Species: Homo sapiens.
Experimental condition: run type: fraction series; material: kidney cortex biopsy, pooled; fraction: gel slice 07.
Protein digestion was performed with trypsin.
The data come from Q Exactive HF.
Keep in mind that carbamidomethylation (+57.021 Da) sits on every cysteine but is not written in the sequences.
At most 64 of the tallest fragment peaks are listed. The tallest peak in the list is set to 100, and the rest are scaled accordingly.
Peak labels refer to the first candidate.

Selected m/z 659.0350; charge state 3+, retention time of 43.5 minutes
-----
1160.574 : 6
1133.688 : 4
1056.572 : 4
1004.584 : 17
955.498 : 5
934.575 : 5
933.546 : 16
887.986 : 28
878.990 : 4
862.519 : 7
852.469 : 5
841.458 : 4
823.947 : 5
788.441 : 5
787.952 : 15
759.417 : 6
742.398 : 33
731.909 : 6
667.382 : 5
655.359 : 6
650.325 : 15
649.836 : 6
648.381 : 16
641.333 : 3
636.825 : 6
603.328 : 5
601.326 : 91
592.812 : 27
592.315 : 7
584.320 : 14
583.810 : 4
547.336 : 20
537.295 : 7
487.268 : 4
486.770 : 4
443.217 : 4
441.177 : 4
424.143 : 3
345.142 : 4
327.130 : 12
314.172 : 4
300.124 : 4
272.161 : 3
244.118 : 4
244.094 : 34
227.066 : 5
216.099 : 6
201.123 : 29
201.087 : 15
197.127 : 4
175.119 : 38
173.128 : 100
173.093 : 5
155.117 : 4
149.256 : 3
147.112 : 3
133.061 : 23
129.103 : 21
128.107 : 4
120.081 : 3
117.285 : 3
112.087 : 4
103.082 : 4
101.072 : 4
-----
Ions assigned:
147.112  y1 +K
547.336  y4 +PFR
648.381  y5 +T
862.519  y7 +TI
933.546  y8 +A
1004.584  y9 +A
787.952  y14²⁺
852.469  y15²⁺ +E
887.986  y16²⁺ +A
201.123  b2 +TV
272.161  b3 +A
129.103  y1-H2O
878.990  y16-H2O²⁺
655.359  b13-H2O²⁺
173.128  a2
314.172  internal AEL
112.087  Imm-R-NH3
120.081  Imm-F
Peptide matches:
#1 TVAELEAEKAATITPFRK [almost certain]
Matched intensity: 39%; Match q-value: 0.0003; Neutral mass: 1974.083 Da; Residues whose order the peaks leave open: T1-V2, L5-K9, T12-I13, P15-R17